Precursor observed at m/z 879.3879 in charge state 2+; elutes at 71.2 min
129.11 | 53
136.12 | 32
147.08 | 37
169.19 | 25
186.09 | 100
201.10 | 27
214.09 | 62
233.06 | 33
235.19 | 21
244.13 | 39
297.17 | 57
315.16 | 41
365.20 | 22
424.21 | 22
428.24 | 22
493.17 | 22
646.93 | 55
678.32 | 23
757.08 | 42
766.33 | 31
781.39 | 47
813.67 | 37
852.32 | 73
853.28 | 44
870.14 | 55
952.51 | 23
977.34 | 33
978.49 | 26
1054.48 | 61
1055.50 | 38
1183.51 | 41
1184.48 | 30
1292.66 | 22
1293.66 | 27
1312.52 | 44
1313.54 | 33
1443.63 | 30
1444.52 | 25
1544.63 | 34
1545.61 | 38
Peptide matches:
  NVTMEECVACANQFAK	very strong, 99%
Mods: none; Formula: C72H116N20O25S3; Mass error: +1.7 ppm; Explained intensity: 73%; Bond coverage: 11 of 15; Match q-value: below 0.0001; Precursor neutral mass: 1756.761 Da; Order not fixed by the main ion series: N1-V2, C7-V8, A11-N12, F14-A15
Fragment assignments:
mz,ion
129.11,y1-H2O
147.08,y1
186.09,a2
201.10,y2-NH3
214.09,b2
297.17,b3-H2O
315.16,b3
365.20,y3
428.24,b4-H2O
493.17,y4
678.32,y6
781.39,y7
852.32,y8
853.28,y8 13C
870.14,prec-H2O++
977.34,b9
978.49,b9 13C
1054.48,y10
1055.50,y10 13C
1183.51,y11
1184.48,y11 13C
1312.52,y12
1313.54,y12 13C
1443.63,y13
1444.52,y13 13C
1544.63,y14
1545.61,y14 13C

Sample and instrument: Sample organism: Xenopus laevis. Conditions of this sample: material: egg extract; extract: biotinylated H3.3 N-terminal tail peptide pull-down, streptavidin beads. Enzyme used for proteolysis: trypsin. The spectra come from Orbitrap Fusion, and fragmentation was by HCD. Fragment masses are of low resolution, good to about 0.5 m/z.